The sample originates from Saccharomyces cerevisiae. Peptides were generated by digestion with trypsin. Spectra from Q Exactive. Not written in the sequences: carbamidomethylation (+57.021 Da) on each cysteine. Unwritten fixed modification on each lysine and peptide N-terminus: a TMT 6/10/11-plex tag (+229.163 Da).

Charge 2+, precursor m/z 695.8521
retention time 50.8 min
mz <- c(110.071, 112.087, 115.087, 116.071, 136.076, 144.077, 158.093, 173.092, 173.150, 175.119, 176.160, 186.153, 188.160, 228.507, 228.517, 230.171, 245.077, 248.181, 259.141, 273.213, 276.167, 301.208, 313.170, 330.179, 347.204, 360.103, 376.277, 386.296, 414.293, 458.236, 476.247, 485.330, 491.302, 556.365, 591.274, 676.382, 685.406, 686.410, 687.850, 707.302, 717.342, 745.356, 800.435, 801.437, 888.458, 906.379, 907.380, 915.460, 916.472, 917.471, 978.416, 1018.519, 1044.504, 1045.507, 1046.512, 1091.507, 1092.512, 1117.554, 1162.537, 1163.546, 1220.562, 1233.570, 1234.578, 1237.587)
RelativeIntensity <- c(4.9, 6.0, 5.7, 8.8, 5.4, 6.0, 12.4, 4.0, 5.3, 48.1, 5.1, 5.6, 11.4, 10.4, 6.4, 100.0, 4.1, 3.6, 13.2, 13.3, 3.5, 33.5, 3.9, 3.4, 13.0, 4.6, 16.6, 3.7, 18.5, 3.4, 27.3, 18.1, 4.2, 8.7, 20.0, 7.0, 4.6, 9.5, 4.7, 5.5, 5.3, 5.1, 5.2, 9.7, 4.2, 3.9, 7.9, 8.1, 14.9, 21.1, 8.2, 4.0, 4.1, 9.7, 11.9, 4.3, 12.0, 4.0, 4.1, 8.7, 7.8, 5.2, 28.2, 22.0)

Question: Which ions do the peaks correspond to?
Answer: 230.171 intact tag, 175.119 y1+, 301.208 b1+, 476.247 y4+, 591.274 y5+, 414.293 b2+, 485.330 b3+, 273.213 a1+, 259.141 y2-NH3+, 347.204 y3+, 158.093 y1-NH3+, 556.365 b4+, 915.460 b7+, 112.087 immonium R-NH3, 800.435 b6+, 360.103 internal EDD, 685.406 b5+, 1044.504 b8+, 906.379 y8+, 386.296 a2+, 276.167 y2+, 458.236 y4-H2O+, 330.179 y3-NH3+

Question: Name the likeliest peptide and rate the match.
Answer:
* ALAAEDDEATR, probability 0.99

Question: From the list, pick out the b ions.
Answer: b1, b2, b3, b4, b5, b6, b7 and b8.

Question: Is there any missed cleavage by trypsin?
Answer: No, none.